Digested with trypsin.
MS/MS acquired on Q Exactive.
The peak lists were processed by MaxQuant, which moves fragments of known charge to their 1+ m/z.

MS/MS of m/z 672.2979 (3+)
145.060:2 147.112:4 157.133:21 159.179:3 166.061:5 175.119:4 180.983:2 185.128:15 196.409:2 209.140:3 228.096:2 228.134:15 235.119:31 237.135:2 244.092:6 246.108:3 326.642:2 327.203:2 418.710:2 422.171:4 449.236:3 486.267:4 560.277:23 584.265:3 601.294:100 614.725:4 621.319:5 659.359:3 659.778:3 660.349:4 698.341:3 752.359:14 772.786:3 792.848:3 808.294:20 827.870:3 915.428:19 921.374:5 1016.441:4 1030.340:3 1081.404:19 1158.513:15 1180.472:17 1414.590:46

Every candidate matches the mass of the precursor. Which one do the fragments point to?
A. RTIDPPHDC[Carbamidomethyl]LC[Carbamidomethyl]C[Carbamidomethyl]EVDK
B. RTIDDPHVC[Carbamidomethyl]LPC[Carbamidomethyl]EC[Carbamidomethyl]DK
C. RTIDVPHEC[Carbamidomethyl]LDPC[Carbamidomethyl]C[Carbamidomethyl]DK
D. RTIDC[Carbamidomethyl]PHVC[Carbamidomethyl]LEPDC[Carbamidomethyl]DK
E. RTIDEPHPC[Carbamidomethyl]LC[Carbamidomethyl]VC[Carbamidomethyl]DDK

Option B: RTIDDPHVC[Carbamidomethyl]LPC[Carbamidomethyl]EC[Carbamidomethyl]DK. Matched fragment ions of the b and y series: 2 for A, 10 for B, 3 for C, 3 for D and 2 for E.

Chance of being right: 0.99
Marked peaks:
147.112 → y1
209.140 → internal-HV-28
235.119 → internal-PH
237.135 → internal-HV
422.171 → y3
486.267 → b4
584.265 → b5-17
601.294 → b5
698.341 → b6
808.294 → y6
921.374 → y7
1081.404 → y8
1180.472 → y9
1414.590 → y11